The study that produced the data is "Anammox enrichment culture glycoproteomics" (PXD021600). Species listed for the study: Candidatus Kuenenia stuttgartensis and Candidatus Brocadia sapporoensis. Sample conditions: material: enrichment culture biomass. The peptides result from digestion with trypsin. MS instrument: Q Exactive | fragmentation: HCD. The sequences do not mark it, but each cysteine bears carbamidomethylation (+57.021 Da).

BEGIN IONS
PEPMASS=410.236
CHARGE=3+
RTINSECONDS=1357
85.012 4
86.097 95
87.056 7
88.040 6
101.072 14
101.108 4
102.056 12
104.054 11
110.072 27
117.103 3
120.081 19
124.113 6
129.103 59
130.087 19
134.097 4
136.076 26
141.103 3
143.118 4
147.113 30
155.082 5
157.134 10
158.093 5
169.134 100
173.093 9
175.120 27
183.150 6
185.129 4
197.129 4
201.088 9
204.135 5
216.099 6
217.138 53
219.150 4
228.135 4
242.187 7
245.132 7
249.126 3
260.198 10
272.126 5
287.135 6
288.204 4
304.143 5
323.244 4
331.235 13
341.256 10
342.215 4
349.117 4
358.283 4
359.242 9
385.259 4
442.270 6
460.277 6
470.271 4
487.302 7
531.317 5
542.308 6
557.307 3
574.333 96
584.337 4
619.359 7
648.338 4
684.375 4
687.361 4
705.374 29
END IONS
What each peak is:
y1 +K: 147.11
y2 +L: 260.20
y3 +A: 331.24
y4 +E: 460.28
y5 +A: 531.32
b2 +KL: 242.19
b3 +V: 341.26
b5 +QD: 584.34
y1-H2O: 129.10
y1-NH3: 130.09
y4-H2O: 442.27
b3-H2O: 323.24
a1: 101.11
int(AEA): 272.13
L/I immonium: 86.10
N immonium: 87.06
D immonium: 88.04
Q immonium: 101.07
E immonium: 102.06
Proposed sequence: KLVQDNAEALK
Reliability: near certain
PTMs: none
Matched intensity: 36%
Bonds covered: 8 of 10
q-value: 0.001
Species: Kuenenia stuttgartiensis
Residues the ladder does not order: K1-L2, Q4-D5